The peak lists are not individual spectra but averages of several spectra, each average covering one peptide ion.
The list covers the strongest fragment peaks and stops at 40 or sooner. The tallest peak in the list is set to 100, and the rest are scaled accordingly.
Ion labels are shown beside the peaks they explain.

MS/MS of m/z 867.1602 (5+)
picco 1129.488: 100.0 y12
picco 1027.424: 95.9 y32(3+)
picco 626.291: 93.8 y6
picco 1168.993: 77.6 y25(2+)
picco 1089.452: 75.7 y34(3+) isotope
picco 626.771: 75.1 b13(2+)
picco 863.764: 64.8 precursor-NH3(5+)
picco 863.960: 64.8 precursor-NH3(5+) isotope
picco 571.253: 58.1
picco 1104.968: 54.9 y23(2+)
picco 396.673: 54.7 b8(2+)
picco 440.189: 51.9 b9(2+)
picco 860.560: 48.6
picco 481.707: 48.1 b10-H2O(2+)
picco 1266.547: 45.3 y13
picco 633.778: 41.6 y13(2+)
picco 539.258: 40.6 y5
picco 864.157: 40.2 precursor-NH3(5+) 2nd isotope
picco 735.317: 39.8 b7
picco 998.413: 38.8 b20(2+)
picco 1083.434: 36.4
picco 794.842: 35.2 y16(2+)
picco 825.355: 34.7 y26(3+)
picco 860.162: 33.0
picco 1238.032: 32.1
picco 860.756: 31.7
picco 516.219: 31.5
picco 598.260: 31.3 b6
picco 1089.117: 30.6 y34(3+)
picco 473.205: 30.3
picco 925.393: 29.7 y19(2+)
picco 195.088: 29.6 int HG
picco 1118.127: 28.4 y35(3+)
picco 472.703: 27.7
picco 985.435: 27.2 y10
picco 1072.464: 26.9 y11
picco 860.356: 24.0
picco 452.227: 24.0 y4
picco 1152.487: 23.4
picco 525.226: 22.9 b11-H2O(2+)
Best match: SSTHGQHGSTSGQSSSC[+57.0215]GQHGASSGQSSSHGQHGSGSSQSSGYGR (prob. 90%)
Molecular formula: C164H251N65O73S | Intensity explained: 79% | Bond coverage: 19 of 44 | Protein: Hornerin (HRNR, Q86YZ3) | Order not fixed by the main ion series: S1-Q6, G12-Q13, S14-Q19, G21-A22, S23-Q26, H30-Q32, G36-Q39, G42-R45

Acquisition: Sampled organism(s): Homo sapiens. Tandem mass spectra were obtained by HCD.